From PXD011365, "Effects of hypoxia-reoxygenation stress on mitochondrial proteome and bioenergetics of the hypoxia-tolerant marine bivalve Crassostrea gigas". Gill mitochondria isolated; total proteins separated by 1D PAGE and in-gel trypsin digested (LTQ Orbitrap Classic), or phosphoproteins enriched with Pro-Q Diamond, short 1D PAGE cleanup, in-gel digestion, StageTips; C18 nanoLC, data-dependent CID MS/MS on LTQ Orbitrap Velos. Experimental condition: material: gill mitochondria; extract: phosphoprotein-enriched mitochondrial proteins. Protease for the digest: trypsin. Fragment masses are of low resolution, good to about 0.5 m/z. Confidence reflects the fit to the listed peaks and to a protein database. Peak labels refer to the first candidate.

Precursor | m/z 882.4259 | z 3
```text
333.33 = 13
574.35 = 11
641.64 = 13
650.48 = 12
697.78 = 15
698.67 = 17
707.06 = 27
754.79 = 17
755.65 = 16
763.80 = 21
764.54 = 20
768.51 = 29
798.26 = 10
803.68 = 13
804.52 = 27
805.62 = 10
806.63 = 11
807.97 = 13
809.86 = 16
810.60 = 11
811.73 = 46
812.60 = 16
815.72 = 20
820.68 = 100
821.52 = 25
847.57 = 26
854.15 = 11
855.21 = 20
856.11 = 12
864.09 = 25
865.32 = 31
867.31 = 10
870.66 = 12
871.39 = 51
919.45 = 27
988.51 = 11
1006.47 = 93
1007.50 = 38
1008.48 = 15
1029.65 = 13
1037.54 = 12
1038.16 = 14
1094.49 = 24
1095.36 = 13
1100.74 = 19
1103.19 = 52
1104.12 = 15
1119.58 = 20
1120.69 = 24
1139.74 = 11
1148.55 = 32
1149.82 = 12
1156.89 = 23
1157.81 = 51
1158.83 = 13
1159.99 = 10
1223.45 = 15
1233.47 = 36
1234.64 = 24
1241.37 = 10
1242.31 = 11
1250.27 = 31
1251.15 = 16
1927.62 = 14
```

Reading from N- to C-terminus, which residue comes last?
K (lysine).

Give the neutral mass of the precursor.
2644.256 Da; that is (m/z − 1.00728) times 3.

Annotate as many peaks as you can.
y2 at 333.33 | y4 at 574.35 | y6 at 804.52 | y7 at 919.45 | y8 at 1006.47 | y9 at 1119.58 | y10 at 1233.47 | y14^2 at 809.86 | y15^2 at 867.31 | y18^2 at 1037.54 | y19^2 at 1094.49 | y21^2 at 1223.45 | y21^3 at 815.72 | b12^2 at 650.48 | b13^2 at 707.06 | b14^2 at 763.80 | b15^2 at 820.68 | b16^2 at 864.09 | b20^2 at 1100.74 | b21^2 at 1156.89 | b22^2 at 1250.27 | y8-H2O at 988.51 | b13-H2O^2 at 697.78 | b15-H2O^2 at 811.73 | y6 iso1 at 805.62 | y8 iso1 at 1007.50 | y10 iso1 at 1234.64

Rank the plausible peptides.
SLQENPKDDGTNLNLSDTEQIWK
ID confidence: confident, 99%
Not ruled out: none found

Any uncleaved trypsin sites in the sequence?
No cut occurred after K7, so the count is 1.

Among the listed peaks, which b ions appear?
b12, b13, b14, b15, b16, b20, b21 and b22.